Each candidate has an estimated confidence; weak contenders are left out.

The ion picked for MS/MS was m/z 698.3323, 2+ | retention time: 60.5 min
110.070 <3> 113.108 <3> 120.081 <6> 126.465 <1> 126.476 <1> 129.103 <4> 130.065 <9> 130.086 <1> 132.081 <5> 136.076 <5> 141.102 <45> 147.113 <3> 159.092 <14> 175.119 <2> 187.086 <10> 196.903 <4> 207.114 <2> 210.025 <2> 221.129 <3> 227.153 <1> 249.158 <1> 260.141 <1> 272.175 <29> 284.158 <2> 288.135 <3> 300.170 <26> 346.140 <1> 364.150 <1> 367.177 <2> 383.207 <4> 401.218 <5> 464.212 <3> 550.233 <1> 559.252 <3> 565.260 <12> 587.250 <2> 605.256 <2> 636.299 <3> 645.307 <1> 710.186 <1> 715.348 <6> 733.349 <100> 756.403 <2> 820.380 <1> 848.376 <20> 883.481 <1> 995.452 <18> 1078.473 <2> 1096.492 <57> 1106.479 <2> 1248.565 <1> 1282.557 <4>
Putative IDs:
- IWTFDPATN(-nh3)GYK, probability 70%
Neutral mass: 1394.650 Da
Fragment assignments:
120.081	imm(F)
129.103	y1-H2O
130.086	y1-NH3
136.076	imm(Y)
147.113	y1
159.092	imm(W)
260.141	internal WT-CO
272.175	a2
288.135	internal WT
300.170	b2
346.140	internal TFD-H2O
364.150	internal TFD
367.177	y7^2+
383.207	b3-H2O
401.218	b3
464.212	y4
565.260	y5
636.299	y6
645.307	b5-H2O
733.349	y7
848.376	y8
995.452	y9
1078.473	y10-H2O
1096.492	y10

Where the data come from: Taxonomy: Sordaria macrospora. Conditions of this sample: strain: R19027 (wild type); genotype: wild type; genome: PRJNA391581; material: mycelium; time: 7 days; medium: BMM liquid medium; method: trypsin digestion, pH 8. Cleaved with trypsin.